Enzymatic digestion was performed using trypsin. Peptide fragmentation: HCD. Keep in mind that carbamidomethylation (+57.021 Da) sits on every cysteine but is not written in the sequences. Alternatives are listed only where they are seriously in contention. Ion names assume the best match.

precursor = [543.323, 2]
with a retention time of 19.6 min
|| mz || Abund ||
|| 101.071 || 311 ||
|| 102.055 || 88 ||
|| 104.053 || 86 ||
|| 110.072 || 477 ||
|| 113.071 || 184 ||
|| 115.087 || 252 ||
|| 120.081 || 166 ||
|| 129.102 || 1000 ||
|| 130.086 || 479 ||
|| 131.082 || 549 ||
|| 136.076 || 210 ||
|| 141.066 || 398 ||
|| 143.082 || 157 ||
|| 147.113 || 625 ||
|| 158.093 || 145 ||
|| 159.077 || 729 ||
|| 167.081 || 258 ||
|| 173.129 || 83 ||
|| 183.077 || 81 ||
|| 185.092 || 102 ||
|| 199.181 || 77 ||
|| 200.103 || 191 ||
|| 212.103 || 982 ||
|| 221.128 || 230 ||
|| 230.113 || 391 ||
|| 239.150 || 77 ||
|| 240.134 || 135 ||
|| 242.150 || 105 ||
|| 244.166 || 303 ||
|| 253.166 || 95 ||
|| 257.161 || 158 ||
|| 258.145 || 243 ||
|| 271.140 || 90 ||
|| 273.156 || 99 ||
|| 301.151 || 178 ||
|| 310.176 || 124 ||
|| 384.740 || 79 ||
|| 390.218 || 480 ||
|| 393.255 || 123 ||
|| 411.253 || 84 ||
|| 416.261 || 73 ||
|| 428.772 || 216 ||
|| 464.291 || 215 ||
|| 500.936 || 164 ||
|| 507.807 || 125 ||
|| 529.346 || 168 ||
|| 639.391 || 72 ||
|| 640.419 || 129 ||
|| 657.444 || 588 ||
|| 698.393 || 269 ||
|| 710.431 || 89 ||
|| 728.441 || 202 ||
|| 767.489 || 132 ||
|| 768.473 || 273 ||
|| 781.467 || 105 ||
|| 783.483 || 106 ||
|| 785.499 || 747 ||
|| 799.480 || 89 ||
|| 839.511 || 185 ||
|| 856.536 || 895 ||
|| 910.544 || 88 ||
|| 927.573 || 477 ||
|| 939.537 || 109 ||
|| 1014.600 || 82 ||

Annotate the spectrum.
- y1, 147.113
- y5, 657.444
- y6, 785.499
- y6²⁺, 393.255
- y7, 856.536
- y7²⁺, 428.772
- y8, 927.573
- y8²⁺, 464.291
- y9, 1014.600
- y9²⁺, 507.807
- b2, 159.077
- b3, 230.113
- b4, 301.151
- b7, 698.393
- b9, 939.537
- y1-H2O, 129.102
- y1-NH3, 130.086
- y2-H2O, 257.161
- y2-NH3, 258.145
- y5-NH3, 640.419
- y6-NH3, 768.473
- y6-NH3²⁺, 384.740
- y7-NH3, 839.511
- y8-NH3, 910.544
- b2-H2O, 141.066
- b3-H2O, 212.103
- a2, 131.082
- a4, 273.156
- internal-AA-CO, 115.087
- internal-AA, 143.082
- internal-AQ, 200.103
- internal-QL, 242.150
- internal-AAQ, 271.140
- imm(Q), 101.071

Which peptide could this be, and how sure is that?
ASAAQLRIQK
Estimated confidence: confident